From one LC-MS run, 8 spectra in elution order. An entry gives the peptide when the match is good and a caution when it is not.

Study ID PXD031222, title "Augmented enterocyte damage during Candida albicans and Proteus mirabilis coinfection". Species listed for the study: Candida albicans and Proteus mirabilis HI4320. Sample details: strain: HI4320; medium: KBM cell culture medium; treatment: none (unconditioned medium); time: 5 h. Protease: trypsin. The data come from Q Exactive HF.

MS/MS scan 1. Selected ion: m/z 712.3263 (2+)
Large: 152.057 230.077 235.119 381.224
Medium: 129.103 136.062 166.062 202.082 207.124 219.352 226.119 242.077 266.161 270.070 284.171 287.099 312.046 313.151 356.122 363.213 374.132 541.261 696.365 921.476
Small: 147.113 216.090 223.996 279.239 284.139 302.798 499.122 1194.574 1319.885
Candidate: NN[Deamidated]GSEPQSLDPHK - more likely than not, 80% / N[Deamidated]NGSEPQSLDPHK - less likely, 20%
Peak annotations (top candidate): {"y_1-H2O": 129.103, "y_1": 147.113, "a_2": 202.082, "int. PH-CO": 207.124, "int. PQ": 226.119, "b_2": 230.077, "int. PH": 235.119, "y_2-H2O": 266.161, "b_3-NH3": 270.070, "y_2": 284.171, "b_3": 287.099, "int. PQS": 313.151, "b_4-H2O": 356.122, "y_3-H2O": 363.213, "b_4": 374.132, "y_3": 381.224, "int. PQSLD": 541.261, "y_6": 696.365, "y_8": 921.476, "y_11": 1194.574}

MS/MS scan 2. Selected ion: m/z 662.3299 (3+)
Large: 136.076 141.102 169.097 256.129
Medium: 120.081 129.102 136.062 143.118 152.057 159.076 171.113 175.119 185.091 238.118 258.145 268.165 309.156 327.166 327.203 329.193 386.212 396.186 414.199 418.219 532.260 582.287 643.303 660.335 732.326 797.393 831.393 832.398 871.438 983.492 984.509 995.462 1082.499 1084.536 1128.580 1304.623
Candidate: PASASPAVGYTSVHQEQQK - almost certain, 99%
Peak annotations: {"y_1-H2O": 129.102, "imm. Y": 136.076, "a_2": 141.102, "int. AV-CO": 143.118, "int. AS": 159.076, "b_2": 169.097, "int. AV": 171.113, "int. SP": 185.091, "b_3-H2O": 238.118, "b_3": 256.129, "y_2-NH3": 258.145, "int. PAV": 268.165, "b_4-H2O": 309.156, "b_4": 327.166, "b_5-H2O": 396.186, "b_5": 414.199, "b_7": 582.287, "y_5-NH3": 643.303, "y_5": 660.335, "y_6": 797.393, "y_8": 983.492, "y_9": 1084.536, "y_11": 1304.623}

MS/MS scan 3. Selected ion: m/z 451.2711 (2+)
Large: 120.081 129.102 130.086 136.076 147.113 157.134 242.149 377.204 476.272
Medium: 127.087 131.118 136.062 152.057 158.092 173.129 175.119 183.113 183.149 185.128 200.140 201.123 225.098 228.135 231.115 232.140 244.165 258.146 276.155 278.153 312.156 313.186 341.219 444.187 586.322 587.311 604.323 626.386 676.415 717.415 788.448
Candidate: LAIQVTEK - almost certain, 99%
Peak annotations: {"y_1-H2O": 129.102, "y_1-NH3": 130.086, "y_1": 147.113, "a_2": 157.134, "int. VT-CO": 173.129, "int. VT-H2O": 183.113, "b_2": 185.128, "int. QV-CO": 200.140, "int. VT": 201.123, "int. QV": 228.135, "int. IQ": 242.149, "y_2-H2O": 258.146, "y_2": 276.155, "int. AIQ": 313.186, "int. IQV": 341.219, "y_3": 377.204, "y_4": 476.272, "y_5-H2O": 586.322, "y_5-NH3": 587.311, "y_5": 604.323, "b_6": 626.386, "y_6": 717.415, "y_7": 788.448}

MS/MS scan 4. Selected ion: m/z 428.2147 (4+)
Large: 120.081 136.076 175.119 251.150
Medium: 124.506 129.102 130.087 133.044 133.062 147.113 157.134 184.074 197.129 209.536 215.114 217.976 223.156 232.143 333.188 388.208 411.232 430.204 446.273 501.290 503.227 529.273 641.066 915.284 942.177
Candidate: LHHIMLDIHHAC[Carbamidomethyl]VN - more likely than not, 70% / none of these - less likely, 30%
Peak annotations: {"imm. C(cam)": 133.044, "y_1": 133.062, "a_2": 223.156, "b_2": 251.150, "b_3": 388.208, "b_4": 501.290}

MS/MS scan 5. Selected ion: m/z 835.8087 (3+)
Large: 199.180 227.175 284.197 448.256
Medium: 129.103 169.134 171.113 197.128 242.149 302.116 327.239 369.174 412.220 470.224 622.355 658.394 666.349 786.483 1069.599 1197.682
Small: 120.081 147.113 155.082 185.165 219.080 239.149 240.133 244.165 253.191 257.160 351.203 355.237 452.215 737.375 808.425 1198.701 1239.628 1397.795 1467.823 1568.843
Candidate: ILGAPVGDTLTAAQKPADKPLPGFK - highly likely, 90%
Peak annotations: {"imm. F": 120.081, "y_1-H2O": 129.103, "y_1": 147.113, "int. PG": 155.082, "int. PV-CO": 169.134, "int. LG": 171.113, "int. PV": 197.128, "a_2": 199.180, "b_2": 227.175, "int. LGA": 242.149, "int. QK": 257.160, "b_3": 284.197, "a_4": 327.239, "y_3": 351.203, "b_4": 355.237, "int. PVGD": 369.174, "int. KPAD": 412.220, "y_4": 448.256, "int. PVGDT": 470.224, "int. PADKPL": 622.355, "y_6": 658.394, "y_7": 786.483, "y_10": 1069.599, "y_11": 1197.682, "y_14": 1467.823}

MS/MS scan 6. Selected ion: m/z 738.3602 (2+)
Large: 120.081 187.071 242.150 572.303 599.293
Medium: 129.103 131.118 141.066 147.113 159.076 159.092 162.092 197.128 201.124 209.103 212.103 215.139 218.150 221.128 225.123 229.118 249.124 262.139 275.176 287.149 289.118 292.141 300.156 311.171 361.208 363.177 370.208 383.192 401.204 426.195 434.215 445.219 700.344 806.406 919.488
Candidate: GEITFLDTPGHAAF - highly likely, 85% / none of these - less likely, 15%
Peak annotations: {"imm. F": 120.081, "a_2": 159.076, "b_2": 187.071, "int. PGH": 292.141, "b_3": 300.156, "int. PGHA": 363.177, "b_4-H2O": 383.192, "b_4": 401.204, "int. PGHAA": 434.215, "y_4": 445.219, "y_6": 599.293, "y_7": 700.344}

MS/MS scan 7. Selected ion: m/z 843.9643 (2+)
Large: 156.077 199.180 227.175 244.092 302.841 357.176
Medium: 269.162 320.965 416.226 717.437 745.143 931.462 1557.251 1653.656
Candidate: LLGGELVAINQYFLH - highly likely, 85% / none of these - less likely, 15%
Peak annotations: {"y_1": 156.077, "a_2": 199.180, "b_2": 227.175, "int. GGE": 244.092, "y_2": 269.162, "int. LGGE": 357.176, "y_3": 416.226}

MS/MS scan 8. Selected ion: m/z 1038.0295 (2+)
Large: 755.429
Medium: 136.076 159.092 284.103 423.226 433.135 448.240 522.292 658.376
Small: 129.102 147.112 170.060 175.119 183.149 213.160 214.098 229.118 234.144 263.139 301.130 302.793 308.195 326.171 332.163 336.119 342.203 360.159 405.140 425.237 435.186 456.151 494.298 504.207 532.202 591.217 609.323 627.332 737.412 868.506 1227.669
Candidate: WNN[Deamidated]GYVIVEMLPPIDVSK - highly likely, 90%
Peak annotations: {"y_1-H2O": 129.102, "imm. Y": 136.076, "y_1": 147.112, "imm. W": 159.092, "int. VI": 213.160, "int. VE": 229.118, "y_2": 234.144, "int. YV": 263.139, "b_2-NH3": 284.103, "b_2": 301.130, "int. LPP": 308.195, "int. PID": 326.171, "int. N[Deamidated]GY": 336.119, "int. IVE": 342.203, "int. VEM": 360.159, "int. PPID": 423.226, "int. PIDV": 425.237, "int. N[Deamidated]GYV": 435.186, "y_4": 448.240, "b_4-NH3": 456.151, "int. PPIDV": 522.292, "int. PPIDVS": 609.323, "y_6": 658.376, "y_7-H2O": 737.412, "y_7": 755.429, "y_8": 868.506, "y_11": 1227.669}